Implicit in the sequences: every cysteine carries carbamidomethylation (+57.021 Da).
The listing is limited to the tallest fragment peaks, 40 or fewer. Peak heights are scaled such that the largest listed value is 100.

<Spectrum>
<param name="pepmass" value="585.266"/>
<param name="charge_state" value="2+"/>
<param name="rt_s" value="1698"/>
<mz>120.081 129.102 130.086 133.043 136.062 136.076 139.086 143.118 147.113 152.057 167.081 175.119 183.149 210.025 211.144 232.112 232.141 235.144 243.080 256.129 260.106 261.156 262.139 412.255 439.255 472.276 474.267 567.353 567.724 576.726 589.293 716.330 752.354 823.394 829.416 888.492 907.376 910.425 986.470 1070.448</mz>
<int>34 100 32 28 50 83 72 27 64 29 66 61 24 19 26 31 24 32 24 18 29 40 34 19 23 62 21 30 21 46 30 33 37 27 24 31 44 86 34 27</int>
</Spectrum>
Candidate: VCSAYDNVNK
Est. probability: 99%
Elemental formula: C48H76N14O18S; Calculated mass: 1168.5183 Da; Matched intensity: 41%; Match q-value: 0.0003; Organism: Homo sapiens; Specificity: one end was not made by the enzyme; Order taken from the database: N7-V8
Peak annotations: 129.10 y1-H2O, 130.09 y1-NH3, 133.04 immonium C(cam), 136.08 immonium Y, 147.11 y1, 232.11 a2, 260.11 b2, 261.16 y2, 474.27 y4, 589.29 y5, 752.35 y6, 823.39 y7, 910.43 y8, 1070.45 y9

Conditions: The sample material stems from Homo sapiens. The protease here was trypsin. Fragment spectra were generated by HCD and measured on Q Exactive HF.